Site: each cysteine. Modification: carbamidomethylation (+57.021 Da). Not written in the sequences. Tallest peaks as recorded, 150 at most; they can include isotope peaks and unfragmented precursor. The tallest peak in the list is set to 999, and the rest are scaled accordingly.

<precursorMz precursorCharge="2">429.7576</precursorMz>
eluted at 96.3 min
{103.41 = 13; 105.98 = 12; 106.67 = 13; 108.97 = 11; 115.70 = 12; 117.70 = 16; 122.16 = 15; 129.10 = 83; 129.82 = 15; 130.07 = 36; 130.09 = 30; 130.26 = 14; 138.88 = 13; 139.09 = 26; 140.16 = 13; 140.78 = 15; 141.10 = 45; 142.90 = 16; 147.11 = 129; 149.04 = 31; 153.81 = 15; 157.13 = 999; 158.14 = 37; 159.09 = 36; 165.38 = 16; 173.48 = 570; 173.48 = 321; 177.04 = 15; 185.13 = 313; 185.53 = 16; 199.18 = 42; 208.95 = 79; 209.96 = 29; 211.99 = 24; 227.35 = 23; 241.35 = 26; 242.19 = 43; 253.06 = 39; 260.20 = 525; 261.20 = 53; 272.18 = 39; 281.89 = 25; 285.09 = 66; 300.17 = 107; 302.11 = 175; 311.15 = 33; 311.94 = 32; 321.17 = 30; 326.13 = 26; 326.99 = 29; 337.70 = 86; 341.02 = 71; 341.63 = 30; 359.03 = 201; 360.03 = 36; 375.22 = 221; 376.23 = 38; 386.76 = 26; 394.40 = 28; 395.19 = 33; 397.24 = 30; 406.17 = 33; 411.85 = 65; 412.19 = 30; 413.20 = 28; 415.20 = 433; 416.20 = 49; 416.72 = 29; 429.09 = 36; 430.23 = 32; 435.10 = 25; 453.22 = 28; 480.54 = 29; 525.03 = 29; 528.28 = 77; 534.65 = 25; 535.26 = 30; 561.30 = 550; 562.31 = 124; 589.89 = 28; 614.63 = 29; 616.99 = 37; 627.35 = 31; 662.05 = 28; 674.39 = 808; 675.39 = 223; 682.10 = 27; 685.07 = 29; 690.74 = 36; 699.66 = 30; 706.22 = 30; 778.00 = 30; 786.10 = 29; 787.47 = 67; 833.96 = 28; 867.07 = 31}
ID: ALLWDLK
ID confidence: firm
PTMs: none
Formula: C42H67N9O10
Monoisotopic mass: 857.5011 Da
Error: -0.5 ppm
Share of listed intensity explained: 63%
Cleavages seen: 6 of 6
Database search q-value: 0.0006
Source protein: Hydroxyproline-rich glycoprotein (CHLRE_02g089500v5, A0A2K3E166)
Observed mass: 857.501 Da
Fragment assignments: y_1-H2O+ at 129.10; y_1-NH3+ at 130.09; y_1+ at 147.11; a_2+ at 157.13; a_2+ 13C at 158.14; imm(W) at 159.09; b_2+ at 185.13; y_2-H2O+ at 242.19; y_2+ at 260.20; y_2+ 13C at 261.20; int. LW-CO at 272.18; int. LW at 300.17; int. WD at 302.11; y_5++ at 337.70; y_3+ at 375.22; y_3+ 13C at 376.23; int. LWD at 415.20; int. LWD 13C at 416.20; int. LLWD at 528.28; y_4+ at 561.30; y_4+ 13C at 562.31; y_5+ at 674.39; y_5+ 13C at 675.39; y_6+ at 787.47

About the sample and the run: The material is from Chlamydomonas reinhardtii. The sample: material: soluble secretome of mating gametes; extract: SDS-PAGE gel slice, tryptic digest. The sample was digested using trypsin. Instrument = Orbitrap Fusion; fragmentation = HCD.